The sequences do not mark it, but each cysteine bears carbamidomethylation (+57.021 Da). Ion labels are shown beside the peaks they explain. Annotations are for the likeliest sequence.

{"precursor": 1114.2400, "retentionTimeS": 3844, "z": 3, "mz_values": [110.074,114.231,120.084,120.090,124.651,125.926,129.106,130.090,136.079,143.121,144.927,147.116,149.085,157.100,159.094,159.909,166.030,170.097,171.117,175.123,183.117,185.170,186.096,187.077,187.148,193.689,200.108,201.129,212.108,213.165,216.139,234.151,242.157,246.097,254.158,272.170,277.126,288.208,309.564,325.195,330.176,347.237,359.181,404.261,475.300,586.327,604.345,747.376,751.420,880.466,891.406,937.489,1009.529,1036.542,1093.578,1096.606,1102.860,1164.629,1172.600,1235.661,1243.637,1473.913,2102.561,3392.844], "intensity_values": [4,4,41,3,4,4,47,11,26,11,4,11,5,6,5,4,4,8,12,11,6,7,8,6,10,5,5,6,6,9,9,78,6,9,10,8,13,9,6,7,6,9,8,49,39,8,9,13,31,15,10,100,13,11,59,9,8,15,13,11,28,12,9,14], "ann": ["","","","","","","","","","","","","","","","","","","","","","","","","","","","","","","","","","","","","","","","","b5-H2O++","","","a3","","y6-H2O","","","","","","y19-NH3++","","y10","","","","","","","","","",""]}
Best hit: (carb)-FIKNMITGTSQADCAVLIVAAGVGEFEAGISK
Probability: 40%
Competing matches: FIKNMITGTSQADCAVLIVAAGVGEFEAGISK(carb) (prob. 20%)
Precursor neutral mass: 3339.698 Da

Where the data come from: Sample from Homo sapiens. Peptides were fragmented with HCD.